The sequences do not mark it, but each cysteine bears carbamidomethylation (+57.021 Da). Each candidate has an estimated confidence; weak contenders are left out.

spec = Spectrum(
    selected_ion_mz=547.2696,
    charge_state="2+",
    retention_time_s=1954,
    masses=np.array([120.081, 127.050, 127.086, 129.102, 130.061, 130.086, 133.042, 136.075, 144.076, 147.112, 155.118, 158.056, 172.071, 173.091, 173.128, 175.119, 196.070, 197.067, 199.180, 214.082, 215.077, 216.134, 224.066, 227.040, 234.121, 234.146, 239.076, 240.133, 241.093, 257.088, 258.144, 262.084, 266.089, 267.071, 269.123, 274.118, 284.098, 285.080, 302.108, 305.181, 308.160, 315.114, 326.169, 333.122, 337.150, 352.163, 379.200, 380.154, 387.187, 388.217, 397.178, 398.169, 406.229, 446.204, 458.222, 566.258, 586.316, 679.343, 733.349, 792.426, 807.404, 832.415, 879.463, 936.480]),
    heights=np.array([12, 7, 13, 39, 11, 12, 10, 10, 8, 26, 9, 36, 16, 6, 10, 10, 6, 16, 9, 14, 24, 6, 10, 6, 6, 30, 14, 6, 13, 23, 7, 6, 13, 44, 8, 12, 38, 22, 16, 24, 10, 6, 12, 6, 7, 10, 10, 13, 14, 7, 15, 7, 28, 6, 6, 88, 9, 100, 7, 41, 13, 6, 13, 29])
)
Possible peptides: {"[+43.0058]-NGSLICTASK": "good"}
Modifications: carbamylation on the N-terminus
Elemental formula: C43H76N14O17S
Precursor mass error: +1.2 ppm
Bonds covered: 9 of 9
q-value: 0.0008
Protein match: Coronin-1C (CORO1C, Q9ULV4)
Protein positions: 185-194
Taxon: Homo sapiens
Measured neutral mass: 1092.525 Da
Order taken from the database: none
Annotation: y(6) = 679.343, y(5) = 566.258, y(7) = 792.426, y(1)-H2O = 129.102, b(3)-H2O = 284.098, b(1) = 158.056, y(2) = 234.146, y(9) = 936.480, y(4) = 406.229, y(1) = 147.112, y(3) = 305.181, b(2) = 215.077, b(3)-NH3 = 285.080, b(3) = 302.108, b(2)-H2O = 197.067, b(4)-H2O = 397.178, y(8) = 879.463, y(1)-NH3 = 130.086, a(1) = 130.061, immonium C(cam) = 133.042, y(4)-H2O = 388.217, b(4)-NH3 = 398.169, int. GSL = 258.144, int. GSL-H2O = 240.133, int. CT = 262.084, int. CTA = 333.122, y(2)-H2O = 216.134, int. TA = 173.091, int. ICTA = 446.204

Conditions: Sample source (organism): Homo sapiens. Recorded for this sample: strain: HepG2-NTCP-K7; material: cell extract; time: 5 min; extract: streptavidin bead pull-down, urea elution. Digestion protease: trypsin. Acquisition details: instrument Orbitrap Exploris 480, fragmentation HCD.